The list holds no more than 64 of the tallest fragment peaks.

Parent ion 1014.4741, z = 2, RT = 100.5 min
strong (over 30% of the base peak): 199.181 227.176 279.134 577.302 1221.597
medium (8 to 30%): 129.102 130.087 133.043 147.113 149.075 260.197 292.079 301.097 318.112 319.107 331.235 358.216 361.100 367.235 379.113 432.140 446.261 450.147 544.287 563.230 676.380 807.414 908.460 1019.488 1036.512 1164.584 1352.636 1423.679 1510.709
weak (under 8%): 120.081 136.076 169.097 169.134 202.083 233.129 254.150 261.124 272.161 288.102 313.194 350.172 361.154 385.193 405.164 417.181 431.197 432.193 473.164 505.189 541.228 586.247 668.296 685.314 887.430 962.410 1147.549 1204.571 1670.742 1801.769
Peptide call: IIMC[+57.0215]SAMGQQTMVMDAIK
Certainty: secure
PTMs: carbamidomethylation on C4
Formula: C83H146N22O26S5
Monoisotopic mass: 2026.9382 Da
Share of listed intensity explained: 64%
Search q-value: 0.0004
Residues whose order the peaks leave open: M12-V13
Matched peaks: y1-H2O (129.102) | y1-NH3 (130.087) | imm C(cam) (133.043) | y1 (147.113) | a2 (199.181) | b2 (227.176) | y2 (260.197) | internal MC[+57.0215] (292.079) | internal C[+57.0215]SA-H2O (301.097) | internal MDA (318.112) | internal C[+57.0215]SA (319.107) | y3 (331.235) | b3 (358.216) | internal MC[+57.0215]S-H2O (361.100) | internal QTM (361.154) | internal MC[+57.0215]S (379.113) | internal IMC[+57.0215] (405.164) | internal VMDA (417.181) | internal MDAI (431.197) | y4 (446.261) | internal MC[+57.0215]SA (450.147) | y5 (577.302) | y7 (807.414) | y8 (908.460) | y9-NH3 (1019.488) | y9 (1036.512) | y10-NH3 (1147.549) | y10 (1164.584) | y11-NH3 (1204.571) | y11 (1221.597) | y12 (1352.636) | y13 (1423.679) | y14 (1510.709) | y15 (1670.742) | y16 (1801.769)

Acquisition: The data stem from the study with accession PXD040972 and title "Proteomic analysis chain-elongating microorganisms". Conditions of this sample: organism: Clostridium kluyveri-dominated enrichment culture; material: cell pellet; medium: mineral medium. enzyme=trypsin. These are HCD spectra acquired on Q Exactive.